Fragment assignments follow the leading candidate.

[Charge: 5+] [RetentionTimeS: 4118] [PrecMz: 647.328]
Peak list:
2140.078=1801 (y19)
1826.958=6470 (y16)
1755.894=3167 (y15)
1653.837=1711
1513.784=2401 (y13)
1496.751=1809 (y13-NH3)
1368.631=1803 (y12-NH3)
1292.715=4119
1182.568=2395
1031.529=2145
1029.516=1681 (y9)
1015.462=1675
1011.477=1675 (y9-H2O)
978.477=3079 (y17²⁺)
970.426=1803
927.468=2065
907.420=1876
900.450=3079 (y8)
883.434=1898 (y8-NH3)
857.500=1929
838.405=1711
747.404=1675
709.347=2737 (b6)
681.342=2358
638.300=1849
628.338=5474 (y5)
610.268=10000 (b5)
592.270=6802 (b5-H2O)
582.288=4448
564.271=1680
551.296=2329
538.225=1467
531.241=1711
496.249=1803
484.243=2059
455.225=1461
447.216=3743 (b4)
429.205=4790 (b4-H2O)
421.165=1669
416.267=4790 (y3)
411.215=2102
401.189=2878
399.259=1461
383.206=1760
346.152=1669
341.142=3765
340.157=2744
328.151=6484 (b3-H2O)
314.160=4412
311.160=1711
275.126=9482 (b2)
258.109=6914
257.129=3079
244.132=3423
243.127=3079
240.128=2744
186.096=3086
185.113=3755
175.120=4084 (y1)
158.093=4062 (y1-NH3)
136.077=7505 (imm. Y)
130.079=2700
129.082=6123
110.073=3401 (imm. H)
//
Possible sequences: {"HHATYVAGANAALEALEKAREEGTNPDQIR": "90%"}
Chemical formula: C137H218N44O47
Calculated monoisotopic mass: 3231.6021 Da
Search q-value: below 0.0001
Taxon: Corynebacterium glutamicum
Precursor neutral mass: 3231.604 Da
Stretches of unproven order: A3-T4, A7-A11, A12-L13, L16-E17, K18-E21, G23-N25, P26-D27, Q28-I29

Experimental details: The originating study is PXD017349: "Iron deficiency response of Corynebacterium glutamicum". This one is from Corynebacterium glutamicum ATCC 13032. The sample: strain: ATCC 13032; genotype: wild type; material: cells; medium: glucose minimal medium; time: late exponential phase; treatment: regular iron; dose: 36 µM iron. Proteolytic enzyme: trypsin. Mass spectrometer: TripleTOF 6600.